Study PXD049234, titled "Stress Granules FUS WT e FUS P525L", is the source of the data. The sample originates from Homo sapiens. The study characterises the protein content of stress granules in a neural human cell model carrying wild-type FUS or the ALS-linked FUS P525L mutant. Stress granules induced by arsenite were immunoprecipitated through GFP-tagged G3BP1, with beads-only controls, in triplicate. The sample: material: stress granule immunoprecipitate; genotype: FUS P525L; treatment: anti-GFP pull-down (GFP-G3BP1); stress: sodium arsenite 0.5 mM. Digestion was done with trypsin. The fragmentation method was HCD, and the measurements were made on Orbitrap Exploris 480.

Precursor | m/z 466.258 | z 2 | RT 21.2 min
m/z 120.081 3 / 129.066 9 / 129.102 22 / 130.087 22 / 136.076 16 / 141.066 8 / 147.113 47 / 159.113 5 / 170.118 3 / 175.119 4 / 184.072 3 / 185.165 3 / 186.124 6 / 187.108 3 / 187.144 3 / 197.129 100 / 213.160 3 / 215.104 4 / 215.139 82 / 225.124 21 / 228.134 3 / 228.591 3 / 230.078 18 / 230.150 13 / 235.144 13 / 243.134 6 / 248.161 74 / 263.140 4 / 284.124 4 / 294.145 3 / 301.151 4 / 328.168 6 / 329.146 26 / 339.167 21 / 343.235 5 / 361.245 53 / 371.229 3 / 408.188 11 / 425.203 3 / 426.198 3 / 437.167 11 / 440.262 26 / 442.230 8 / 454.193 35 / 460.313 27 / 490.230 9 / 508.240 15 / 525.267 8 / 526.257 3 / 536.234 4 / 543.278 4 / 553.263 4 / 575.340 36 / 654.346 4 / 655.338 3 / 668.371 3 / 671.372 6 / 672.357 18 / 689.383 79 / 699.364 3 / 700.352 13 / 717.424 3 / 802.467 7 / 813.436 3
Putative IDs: {"ELNDVLTK": "99%"}
Elemental formula: C40H70N10O15; Calculated monoisotopic mass: 930.5022 Da; Backbone bonds with an ion: 7 of 7; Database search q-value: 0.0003; Protein's organism: Homo sapiens; Precursor neutral mass: 930.501 Da; Residues whose order the peaks leave open: none
Peak assignments:
  129.102 y1-H2O
  130.087 y1-NH3
  147.113 y1
  185.165 internal VL-CO
  187.108 internal DV-CO
  213.160 internal VL
  215.104 internal DV
  215.139 a2
  225.124 b2-H2O
  228.134 internal LN
  230.078 internal ND
  230.150 y2-H2O
  243.134 b2
  248.161 y2
  329.146 internal NDV
  339.167 b3-H2O
  343.235 y3-H2O
  361.245 y3
  442.230 internal LNDV
  454.193 b4-H2O
  460.313 y4
  553.263 b5-H2O
  575.340 y5
  671.372 y6-H2O
  672.357 y6-NH3
  689.383 y6
  802.467 y7